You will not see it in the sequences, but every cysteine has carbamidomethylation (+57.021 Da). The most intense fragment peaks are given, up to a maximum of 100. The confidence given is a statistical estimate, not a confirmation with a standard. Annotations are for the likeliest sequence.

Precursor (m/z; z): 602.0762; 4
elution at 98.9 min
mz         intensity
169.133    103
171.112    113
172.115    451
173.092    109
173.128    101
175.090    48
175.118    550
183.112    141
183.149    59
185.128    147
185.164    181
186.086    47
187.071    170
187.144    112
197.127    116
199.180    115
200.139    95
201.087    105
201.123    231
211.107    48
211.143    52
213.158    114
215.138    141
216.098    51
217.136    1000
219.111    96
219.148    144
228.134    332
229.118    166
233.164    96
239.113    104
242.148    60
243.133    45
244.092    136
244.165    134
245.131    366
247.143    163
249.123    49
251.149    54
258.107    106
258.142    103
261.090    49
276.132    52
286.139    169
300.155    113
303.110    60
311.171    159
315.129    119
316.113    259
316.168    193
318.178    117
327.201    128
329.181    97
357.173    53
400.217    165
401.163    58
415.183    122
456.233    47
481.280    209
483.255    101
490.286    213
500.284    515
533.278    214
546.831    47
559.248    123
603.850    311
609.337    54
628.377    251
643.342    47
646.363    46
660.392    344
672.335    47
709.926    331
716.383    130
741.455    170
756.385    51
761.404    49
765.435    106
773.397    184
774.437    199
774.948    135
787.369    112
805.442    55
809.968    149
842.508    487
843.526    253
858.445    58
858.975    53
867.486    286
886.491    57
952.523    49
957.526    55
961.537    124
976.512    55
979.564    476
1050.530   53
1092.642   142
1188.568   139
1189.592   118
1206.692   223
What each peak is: 175.12 [y1 +R], 500.28 [y4 +PID], 628.38 [y5 +K], 741.46 [y6 +I], 842.51 [y7 +T], 979.56 [y8 +H], 490.29 [y8^2+], 1092.64 [y9 +I], 546.83 [y9^2+], 1206.69 [y10 +N], 603.85 [y10^2+], 660.39 [y11^2+ +I], 709.93 [y12^2+ +V], 774.44 [y13^2+ +E], 809.97 [y14^2+ +A], 867.49 [y15^2+ +D], 952.52 [y17^2+ +GI], 245.13 [b2 +ML], 316.17 [b3 +A], 559.25 [b6 +ADG], 672.34 [b7 +I], 787.37 [b8 +D], 483.26 [y4-17], 481.28 [y8-18^2+], 765.44 [y13-18^2+], 858.98 [y15-17^2+], 773.40 [b15-18^2+], 217.14 [a2], 171.11 [int. GI], 173.09 [int. AE-28], 183.15 [int. PI-28], 185.13 [int. LA], 185.16 [int. VI-28], 187.07 [int. AD], 187.14 [int. TI-28], 197.13 [int. TI-18], 200.14 [int. IN-28], 201.09 [int. AE], 201.12 [int. ID-28], 211.14 [int. PI], 213.16 [int. VI], 215.14 [int. TI], 228.13 [int. IN], 229.12 [int. ID], 239.11 [int. HT], 244.09 [int. ADG], 251.15 [int. IH], 258.11 [int. AAD], 286.14 [int. DGI], 300.16 [int. IDA], 315.13 [int. AADG], 316.11 [int. DAE], 327.20 [int. VIN], 357.17 [int. ADGI], 401.16 [int. DGID], 415.18 [int. DAEV]
Ranking: {"MLAADGIDAEVINIHTIKPIDR": "secure, 99%"}
Modified residues: none
Share of listed intensity explained: 71%
Backbone bonds with an ion: 17 of 21
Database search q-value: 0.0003
Measured neutral mass: 2404.276 Da
Order taken from the database: M1-L2, A4-D5, P19-D21

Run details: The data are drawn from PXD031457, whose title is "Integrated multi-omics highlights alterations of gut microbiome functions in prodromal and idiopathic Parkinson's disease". Sample details: organism: human gut metagenome; material: feces. The protein sample was treated with trypsin for digestion. MS instrument: Q Exactive HF.